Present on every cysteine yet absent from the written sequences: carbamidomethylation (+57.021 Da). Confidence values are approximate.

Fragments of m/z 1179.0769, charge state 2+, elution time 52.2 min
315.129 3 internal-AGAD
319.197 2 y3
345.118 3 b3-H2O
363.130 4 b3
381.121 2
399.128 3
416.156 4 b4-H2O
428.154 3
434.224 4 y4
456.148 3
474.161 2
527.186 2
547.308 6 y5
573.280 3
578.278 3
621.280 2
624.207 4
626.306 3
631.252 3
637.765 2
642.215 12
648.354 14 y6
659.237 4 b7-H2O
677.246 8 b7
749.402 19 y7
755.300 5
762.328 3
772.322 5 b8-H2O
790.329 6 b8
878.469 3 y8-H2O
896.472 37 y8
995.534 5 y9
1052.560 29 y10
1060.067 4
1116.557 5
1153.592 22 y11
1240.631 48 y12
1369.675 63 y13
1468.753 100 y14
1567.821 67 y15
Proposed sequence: W(diox)GSAGADIVVESTGVFTTLDTAK
Confidence: 85%
Mods: dioxidation on W1; Molecular formula: C103H161N25O38; Mass error: -1.8 ppm; Bonds covered: 15 of 22; Order not fixed by the main ion series: W1-S3, A4-D7, T21-K23

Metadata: The sample originates from Polytomella sp. SAG 198.80. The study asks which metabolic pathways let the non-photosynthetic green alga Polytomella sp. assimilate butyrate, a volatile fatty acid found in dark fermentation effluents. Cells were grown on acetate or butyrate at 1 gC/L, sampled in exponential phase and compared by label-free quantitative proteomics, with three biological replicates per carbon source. Sample details: strain: SAG 198.80; material: cells; medium: HBP medium with butyrate (1 gC/L); time: exponential growth phase. Protease used: trypsin. The mass spectrometer was Q Exactive HF.